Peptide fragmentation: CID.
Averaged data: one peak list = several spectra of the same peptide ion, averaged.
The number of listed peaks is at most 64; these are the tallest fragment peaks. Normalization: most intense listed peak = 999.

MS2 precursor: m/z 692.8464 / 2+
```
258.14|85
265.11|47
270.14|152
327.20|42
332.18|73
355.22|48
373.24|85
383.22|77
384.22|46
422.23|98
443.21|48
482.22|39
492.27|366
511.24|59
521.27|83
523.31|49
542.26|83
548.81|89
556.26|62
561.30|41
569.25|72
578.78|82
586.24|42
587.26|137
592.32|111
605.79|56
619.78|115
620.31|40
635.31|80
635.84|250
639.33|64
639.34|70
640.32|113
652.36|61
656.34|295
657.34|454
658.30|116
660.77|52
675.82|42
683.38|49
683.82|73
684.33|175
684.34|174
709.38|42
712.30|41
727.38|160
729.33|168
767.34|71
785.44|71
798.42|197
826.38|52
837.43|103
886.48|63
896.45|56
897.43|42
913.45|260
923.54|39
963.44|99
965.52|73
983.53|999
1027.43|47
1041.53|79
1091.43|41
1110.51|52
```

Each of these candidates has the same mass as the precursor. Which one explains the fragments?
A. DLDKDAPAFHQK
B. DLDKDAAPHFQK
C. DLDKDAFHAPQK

B, DLDKDAAPHFQK. Ion types: b and y; matched: 12 for A, 17 for B and 11 for C.

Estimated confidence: 0.99
Peaks accounted for:
258.14	y2-NH3
422.23	y3
482.22	b9(2+)
521.27	y9(2+)
542.26	y4-NH3
569.25	b5-H2O
578.78	y10(2+)
587.26	b5
619.78	b11(2+)
635.31	y11(2+)
639.33	y5-NH3
656.34	y5
658.30	b6
683.82	precursor-H2O(2+)
684.33	precursor-NH3(2+)
712.30	b7-NH3
727.38	y6
729.33	b7
798.42	y7
826.38	b8
913.45	y8
963.44	b9
1041.53	y9
1110.51	b10